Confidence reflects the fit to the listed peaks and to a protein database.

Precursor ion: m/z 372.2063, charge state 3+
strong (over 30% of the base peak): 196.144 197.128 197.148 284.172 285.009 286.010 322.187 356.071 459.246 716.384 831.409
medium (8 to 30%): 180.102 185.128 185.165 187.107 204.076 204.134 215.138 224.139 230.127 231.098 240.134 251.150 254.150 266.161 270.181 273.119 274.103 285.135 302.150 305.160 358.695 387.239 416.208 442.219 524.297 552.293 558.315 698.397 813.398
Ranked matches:
* ALVDGTVHFR	99%
Elemental formula: C50H79N15O14
Error: +3.6 ppm
Explained intensity: 32%
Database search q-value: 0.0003
Source protein: Large ribosomal subunit protein bL27 (rpmA, Q8KCB7)
Organism: Chlorobaculum tepidum
Neutral mass: 1113.597 Da
Explained peaks:
322.187: y2
459.246: y3
230.127: y3^2
558.315: y4
716.384: y6
358.695: y6^2
831.409: y7
416.208: y7^2
185.128: b2
305.160: y2-NH3
442.219: y3-NH3
813.398: y7-H2O
274.103: DGT internal

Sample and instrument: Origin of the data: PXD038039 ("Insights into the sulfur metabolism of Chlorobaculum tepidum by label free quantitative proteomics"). Organism(s): Chlorobaculum tepidum TLS. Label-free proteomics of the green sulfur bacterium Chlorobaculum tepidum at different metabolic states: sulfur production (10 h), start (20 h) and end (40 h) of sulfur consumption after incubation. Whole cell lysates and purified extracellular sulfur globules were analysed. Sample conditions: material: whole cell lysate; time: 20 hours post incubation. Protein digestion was performed with trypsin. MS2 fragmentation method: HCD.